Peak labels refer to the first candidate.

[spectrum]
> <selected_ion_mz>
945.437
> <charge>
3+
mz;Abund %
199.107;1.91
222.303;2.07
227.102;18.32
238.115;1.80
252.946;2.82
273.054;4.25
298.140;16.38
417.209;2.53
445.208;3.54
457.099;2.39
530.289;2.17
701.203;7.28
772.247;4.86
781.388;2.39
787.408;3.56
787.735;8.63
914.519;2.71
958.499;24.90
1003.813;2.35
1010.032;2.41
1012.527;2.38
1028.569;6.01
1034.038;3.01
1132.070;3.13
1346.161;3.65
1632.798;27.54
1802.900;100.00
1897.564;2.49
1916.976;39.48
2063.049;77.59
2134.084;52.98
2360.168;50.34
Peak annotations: y8 at 1028.569, y12++ at 781.388, y13 +A at 1632.798, y15 +GI at 1802.900, y16++ +I at 958.499, y17 +F at 2063.049, y18 +A at 2134.084, y19++ +E at 1132.070, y20 +P at 2360.168, y23++ +ESD at 1346.161, b2 +C[Pyro-carbamidomethyl]E at 273.054, b6 at 701.203, b7 +A at 772.247, b4-H2O at 457.099, PE-CO internal at 199.107, PE internal at 227.102, PEA internal at 298.140, PEAF internal at 445.208
Shortlist:
#1 C[Pyro-carbamidomethyl]ESDPEAFIGIAC[Carbamidomethyl]EMIPLEVVC[Carbamidomethyl]RR | tentative

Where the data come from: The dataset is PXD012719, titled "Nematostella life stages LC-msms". Biological source: Nematostella vectensis. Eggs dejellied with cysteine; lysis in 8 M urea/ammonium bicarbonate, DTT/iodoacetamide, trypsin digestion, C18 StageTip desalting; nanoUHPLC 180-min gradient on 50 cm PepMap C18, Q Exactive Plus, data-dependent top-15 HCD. Protease used: trypsin. Processing: isotope clusters collapsed and converted to charge 1; other peaks left as measured.